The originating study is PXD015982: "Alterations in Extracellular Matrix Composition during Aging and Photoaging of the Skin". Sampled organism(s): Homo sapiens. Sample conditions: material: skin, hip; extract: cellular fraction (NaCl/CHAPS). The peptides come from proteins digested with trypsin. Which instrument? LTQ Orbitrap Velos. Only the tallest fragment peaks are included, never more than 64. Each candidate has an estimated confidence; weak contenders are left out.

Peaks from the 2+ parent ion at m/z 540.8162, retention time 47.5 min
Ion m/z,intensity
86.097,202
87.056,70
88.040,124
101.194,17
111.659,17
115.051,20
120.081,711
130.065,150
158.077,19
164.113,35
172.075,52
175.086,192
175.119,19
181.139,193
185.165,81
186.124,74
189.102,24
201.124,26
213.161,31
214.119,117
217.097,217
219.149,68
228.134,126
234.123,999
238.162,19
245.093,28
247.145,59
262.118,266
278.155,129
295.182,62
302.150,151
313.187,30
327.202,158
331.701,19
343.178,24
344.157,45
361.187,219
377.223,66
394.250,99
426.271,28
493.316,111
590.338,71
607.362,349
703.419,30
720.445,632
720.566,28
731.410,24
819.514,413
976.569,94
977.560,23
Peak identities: 86.10 -> imm L/I; 87.06 -> a1; 120.08 -> imm F; 164.11 -> y1-NH3; 181.14 -> y1; 185.17 -> int. VI-CO; 186.12 -> int. NV-CO; 213.16 -> int. VI; 214.12 -> int. NV; 219.15 -> int. FV-CO; 228.13 -> int. IN; 234.12 -> a2; 245.09 -> b2-NH3; 247.15 -> int. FV; 262.12 -> b2; 278.16 -> y2-NH3; 295.18 -> y2; 313.19 -> int. NVV; 327.20 -> int. VIN; 343.18 -> b3-H2O; 344.16 -> b3-NH3; 361.19 -> b3; 377.22 -> y3-NH3; 394.25 -> y3; 426.27 -> int. VINV; 493.32 -> y4; 590.34 -> y5-NH3; 607.36 -> y5; 703.42 -> y6-NH3; 720.45 -> y6; 819.51 -> y7
Proposed peptide: NFVINVVNR(+6.02)
Confidence: 0.99
Molecular formula: C42[13C]6H79N15O13 | Explained intensity: 82% | Organism: Homo sapiens | Precursor neutral mass: 1079.618 Da | Order not shown by the fragments: N1-F2